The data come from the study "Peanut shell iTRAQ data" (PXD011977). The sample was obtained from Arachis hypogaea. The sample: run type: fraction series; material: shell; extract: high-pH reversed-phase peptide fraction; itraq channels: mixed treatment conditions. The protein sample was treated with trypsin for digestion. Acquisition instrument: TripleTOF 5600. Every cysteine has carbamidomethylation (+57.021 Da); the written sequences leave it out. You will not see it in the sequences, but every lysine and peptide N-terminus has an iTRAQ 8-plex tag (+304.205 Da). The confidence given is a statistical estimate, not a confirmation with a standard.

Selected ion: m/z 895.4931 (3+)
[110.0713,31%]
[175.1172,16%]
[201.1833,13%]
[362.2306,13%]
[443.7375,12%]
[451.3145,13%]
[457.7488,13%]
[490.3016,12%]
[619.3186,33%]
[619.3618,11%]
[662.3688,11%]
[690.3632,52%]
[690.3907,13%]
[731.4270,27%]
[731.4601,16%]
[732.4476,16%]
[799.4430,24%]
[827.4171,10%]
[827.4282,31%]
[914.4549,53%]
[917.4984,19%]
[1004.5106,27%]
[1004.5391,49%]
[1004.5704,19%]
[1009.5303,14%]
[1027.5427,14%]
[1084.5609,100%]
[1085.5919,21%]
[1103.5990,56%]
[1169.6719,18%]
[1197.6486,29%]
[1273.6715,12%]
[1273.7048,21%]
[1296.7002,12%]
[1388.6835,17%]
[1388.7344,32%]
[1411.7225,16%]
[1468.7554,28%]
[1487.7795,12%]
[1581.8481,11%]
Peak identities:
  175.1172 y1+
  731.4270 y7+
  917.4984 y9+
  1004.5391 y10+
  1103.5990 y11+
  1273.7048 y13+
  1388.7344 y14+
  1487.7795 y15+
  362.2306 b1+
  619.3186 b3+
  690.3632 b4+
  827.4282 b5+
  914.4549 b6+
  1027.5427 b7+
  1084.5609 b8+
  1197.6486 b9+
  1296.7002 b10+
  1411.7225 b11+
  1468.7554 b12+
  1581.8481 b13+
  1085.5919 y11-H2O+
  1009.5303 b7-H2O+
  1004.5106 b18-NH3++
  662.3688 a4+
  110.0713 imm. H
Call: GQEAHSLGLVDGLVSADALVTTAR
Match confidence: confident, 99%
Mods: only the fixed ones; Share of listed intensity explained: 77%; Backbone bonds with an ion: 16 of 23; Order taken from the database: Q2-E3, A16-D17, A18-A23